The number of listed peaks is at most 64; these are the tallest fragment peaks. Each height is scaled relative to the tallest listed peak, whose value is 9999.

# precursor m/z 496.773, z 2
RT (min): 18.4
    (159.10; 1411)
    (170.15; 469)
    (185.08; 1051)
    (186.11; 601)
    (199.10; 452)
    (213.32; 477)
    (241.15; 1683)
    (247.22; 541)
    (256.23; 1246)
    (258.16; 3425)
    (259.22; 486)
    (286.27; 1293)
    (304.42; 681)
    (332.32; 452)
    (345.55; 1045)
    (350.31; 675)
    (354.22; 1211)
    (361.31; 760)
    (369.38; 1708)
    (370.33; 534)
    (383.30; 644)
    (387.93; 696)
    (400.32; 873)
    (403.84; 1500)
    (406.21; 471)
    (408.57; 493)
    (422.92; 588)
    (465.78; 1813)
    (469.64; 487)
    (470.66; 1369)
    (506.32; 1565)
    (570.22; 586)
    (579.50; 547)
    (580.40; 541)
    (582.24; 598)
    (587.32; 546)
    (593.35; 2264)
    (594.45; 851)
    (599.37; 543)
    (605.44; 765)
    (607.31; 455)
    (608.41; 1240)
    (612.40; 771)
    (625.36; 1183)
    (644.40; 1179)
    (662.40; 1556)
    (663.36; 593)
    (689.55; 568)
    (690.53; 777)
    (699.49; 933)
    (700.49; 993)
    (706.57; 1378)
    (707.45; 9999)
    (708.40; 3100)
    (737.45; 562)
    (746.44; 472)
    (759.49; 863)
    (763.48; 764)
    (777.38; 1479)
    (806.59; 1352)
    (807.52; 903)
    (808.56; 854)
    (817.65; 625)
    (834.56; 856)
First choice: WVNSHLAR[Label:13C(6)15N(4)]
Chance of being right: 99%
Modifications: a heavy SILAC label on R8 | Chemical formula: C38[13C]6H67N11[15N]4O11 | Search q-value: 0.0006 | Observed mass: 991.531 Da | Residues whose order the peaks leave open: none
What each peak is:
mz,ion
185.08,y1
256.23,y2
258.16,a2
286.27,b2
354.22,y6^2
369.38,y3
370.33,y3 isotope
383.30,b3-17
400.32,b3
403.84,y7^2
506.32,y4
593.35,y5
594.45,y5 isotope
607.31,b5-17
689.55,y6-18
707.45,y6
708.40,y6 isotope
737.45,b6
806.59,y7
807.52,y7 isotope

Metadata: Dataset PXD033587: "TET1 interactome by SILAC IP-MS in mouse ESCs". Species: Mus musculus. Recorded for this sample: material: embryonic stem cells; silac mix: empty vector IP (light) vs Tet1 FLAG IP (heavy). Proteolysis was carried out with trypsin. The fragmentation method was CID, and the measurements were made on LTQ Orbitrap Velos. Expect fragment mass errors of up to 0.5 m/z.